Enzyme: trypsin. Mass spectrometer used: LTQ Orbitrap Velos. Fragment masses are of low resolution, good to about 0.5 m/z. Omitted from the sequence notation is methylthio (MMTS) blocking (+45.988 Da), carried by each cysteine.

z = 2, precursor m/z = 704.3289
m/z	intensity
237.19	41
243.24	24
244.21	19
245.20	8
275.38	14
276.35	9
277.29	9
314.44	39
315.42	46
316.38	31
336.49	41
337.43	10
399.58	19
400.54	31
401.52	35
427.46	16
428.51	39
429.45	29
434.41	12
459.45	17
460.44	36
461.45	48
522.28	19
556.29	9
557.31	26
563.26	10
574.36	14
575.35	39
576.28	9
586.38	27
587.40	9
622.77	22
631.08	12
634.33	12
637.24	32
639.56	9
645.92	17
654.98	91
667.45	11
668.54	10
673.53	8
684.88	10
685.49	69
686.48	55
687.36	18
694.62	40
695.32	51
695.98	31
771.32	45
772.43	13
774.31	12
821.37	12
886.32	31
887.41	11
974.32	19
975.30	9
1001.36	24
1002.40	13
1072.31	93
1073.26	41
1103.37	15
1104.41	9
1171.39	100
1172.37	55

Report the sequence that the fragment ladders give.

For the precursor at m/z 704.3289 in charge state 2+, the neutral mass is 1406.643 Da.

Starting from water plus a proton (19.018), the y series reads from the C-terminus:
y? 563.26: +544.24 = a stretch that the mass alone does not identify
y? 634.33: +71.07 = A
y? 771.32: +136.99 = H
y? 886.32: +115.00 = D
y? 1001.36: +115.04 = D
y? 1072.31: +70.95 = A
y? 1171.39: +99.08 = V
From the final y ion to the full peptide (MH+): 236.26 = a gap, perhaps C(+45.99) + S, or H + V

Here is the b series, read from the N-terminus and starting from a proton (1.007):
b2 237.19: +236.18 = a gap, perhaps C(+45.99) + S, or H + V
b? 522.28: +285.09 = a gap, perhaps E + R, or V + W
b? 637.24: +114.96 = D
b? 774.31: +137.07 = H
b? 974.32: +200.01 = a gap, perhaps A + E, or L/I + S, or T + V
b? 1103.37: +129.05 = E
Going from the last b ion to the whole peptide (MH+ minus water): 286.27 = a gap, perhaps C(+45.99) + H

b 974.32 plus y 563.26 differs from the neutral mass plus two protons by 128.92 = E

These steps get as far as <gap 236.18>VADDHAEE<gap 286.27>, leaving the gaps open.

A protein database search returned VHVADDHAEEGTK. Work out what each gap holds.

236.18 Da is VH, whose residues add up to 236.127.
286.27 Da is GTK, whose residues add up to 286.164.
Its calculated mass is 1406.643 Da, and the precursor gives 1406.643.

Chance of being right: 99%
Annotation: 237.19 [b2] | 522.28 [b5] | 563.26 [y5] | 586.38 [y11(2+)] | 634.33 [y6] | 637.24 [b6] | 654.98 [y12(2+)] | 695.32 [prec-H2O(2+)] | 771.32 [y7] | 772.43 [y7 iso1] | 774.31 [b7] | 886.32 [y8] | 887.41 [y8 iso1] | 974.32 [b9] | 975.30 [b9 iso1] | 1001.36 [y9] | 1002.40 [y9 iso1] | 1072.31 [y10] | 1073.26 [y10 iso1] | 1103.37 [b10] | 1104.41 [b10 iso1] | 1171.39 [y11] | 1172.37 [y11 iso1]